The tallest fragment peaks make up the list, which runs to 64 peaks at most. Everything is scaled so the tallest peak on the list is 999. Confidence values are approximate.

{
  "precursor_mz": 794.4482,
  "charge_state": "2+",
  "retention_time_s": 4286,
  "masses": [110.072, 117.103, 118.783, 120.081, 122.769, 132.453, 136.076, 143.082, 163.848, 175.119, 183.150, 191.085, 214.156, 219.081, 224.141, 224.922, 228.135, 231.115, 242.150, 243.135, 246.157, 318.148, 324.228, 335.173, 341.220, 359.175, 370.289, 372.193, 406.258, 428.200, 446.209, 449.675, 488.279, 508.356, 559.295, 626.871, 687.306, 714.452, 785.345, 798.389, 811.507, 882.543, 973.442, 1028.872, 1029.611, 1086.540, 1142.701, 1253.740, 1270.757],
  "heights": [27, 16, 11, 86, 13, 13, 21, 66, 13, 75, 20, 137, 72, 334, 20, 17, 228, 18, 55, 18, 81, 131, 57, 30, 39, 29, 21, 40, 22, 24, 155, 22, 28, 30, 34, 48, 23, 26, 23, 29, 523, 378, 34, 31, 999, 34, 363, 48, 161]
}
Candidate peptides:
- SMVQIFAPLLIEAR | 0.99
Theoretical neutral mass: 1586.8854 Da
Mass error: -2.3 ppm
From protein: 1-acylglycerone phosphate reductase (FUG_LOCUS580733, A0A4U9EJQ2)
Residues: 115-128
Organism: Gibberella zeae
Neutral mass: 1586.882 Da
Specificity: one end was not made by the enzyme
Peaks accounted for: y1 +R at 175.12; y2 +A at 246.16; y4 +IE at 488.28; y6 +LL at 714.45; y7 +P at 811.51; y7²⁺ at 406.26; y8 +A at 882.54; y9 +F at 1029.61; y10 +I at 1142.70; y11 +Q at 1270.76; b2 +SM at 219.08; b3 +V at 318.15; b4 +Q at 446.21; b5 +I at 559.30; y11-NH3 at 1253.74; y11-H2O²⁺ at 626.87; b4-H2O at 428.20; a2 at 191.09; internal QI-CO at 214.16; internal VQ at 228.14; internal MV at 231.12; internal QI at 242.15; internal IE at 243.14; internal PLL at 324.23; internal VQI at 341.22; internal MVQ at 359.18; imm F at 120.08

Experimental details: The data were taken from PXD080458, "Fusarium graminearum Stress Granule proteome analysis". Material from Fusarium graminearum was analysed. Sample conditions: extract: stress granule-enriched fraction. The enzyme used for digestion was trypsin. The spectra were recorded on Q Exactive.